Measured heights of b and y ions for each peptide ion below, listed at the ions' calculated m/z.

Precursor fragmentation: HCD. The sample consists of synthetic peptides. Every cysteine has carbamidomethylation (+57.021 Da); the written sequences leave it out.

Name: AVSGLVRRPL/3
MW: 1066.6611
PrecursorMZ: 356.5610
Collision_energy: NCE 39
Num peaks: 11
132.102 35 y1+
171.113 35 b2+
229.155 55 y2+
258.145 34 b3+
271.182 6 y4++
320.716 7 y5++
385.256 14 y3+
405.769 7 y7++
449.285 100 y8++
498.819 16 y9++
541.357 8 y4+

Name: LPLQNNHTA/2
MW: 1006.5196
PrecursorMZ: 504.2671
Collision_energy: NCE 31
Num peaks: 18
191.103 14 y2+
211.144 36 b2+
324.228 4 b3+
328.162 6 y3+
342.657 1 y6++
399.199 4 y7++
409.219 9 b7++
442.204 3 y4+
447.725 100 y8++
452.287 3 b4+
459.743 8 b8++
556.247 13 y5+
566.330 1 b5+
680.373 7 b6+
684.306 23 y6+
797.390 38 y7+
817.432 5 b7+
894.443 22 y8+

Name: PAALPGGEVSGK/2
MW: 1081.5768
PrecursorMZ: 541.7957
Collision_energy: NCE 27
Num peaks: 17
147.113 4 y1+
169.097 18 b2+
204.134 1 y2+
240.134 48 b3+
291.166 2 y3+
353.218 40 b4+
365.690 4 y8++
390.235 1 y4+
422.232 1 y9++
450.271 2 b5+
633.320 4 y7+
693.357 1 b8+
730.373 100 y8+
792.425 1 b9+
843.457 8 y9+
914.494 17 y10+
985.531 7 y11+

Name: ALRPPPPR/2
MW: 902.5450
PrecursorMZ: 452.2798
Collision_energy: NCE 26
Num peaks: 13
175.119 19 y1+
185.128 5 b2+
268.171 9 b5++
282.169 16 y5++
316.698 10 b6++
341.230 60 b3+
360.219 2 y6++
369.224 4 y3+
438.282 3 b4+
466.277 6 y4+
563.330 100 y5+
632.388 2 b6+
729.441 9 b7+

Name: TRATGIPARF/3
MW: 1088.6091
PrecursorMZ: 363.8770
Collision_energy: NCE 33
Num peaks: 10
166.086 3 y1+
245.642 28 y4++
258.156 5 b2+
322.187 5 y2+
329.193 2 b3+
393.224 46 y3+
430.241 5 b4+
487.262 97 b5+
490.277 100 y4+
600.346 7 b6+

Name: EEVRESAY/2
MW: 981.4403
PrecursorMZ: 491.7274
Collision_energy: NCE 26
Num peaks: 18
182.081 100 y1+
253.118 24 y2+
259.092 9 b2+
313.151 1 y5++
340.150 6 y3+
358.161 1 b3+
362.685 1 y6++
365.672 1 b6++
401.190 1 b7++
427.206 1 y7++
469.193 1 y4+
514.262 2 b4+
625.294 25 y5+
643.305 2 b5+
724.362 25 y6+
730.337 12 b6+
801.374 43 b7+
853.405 3 y7+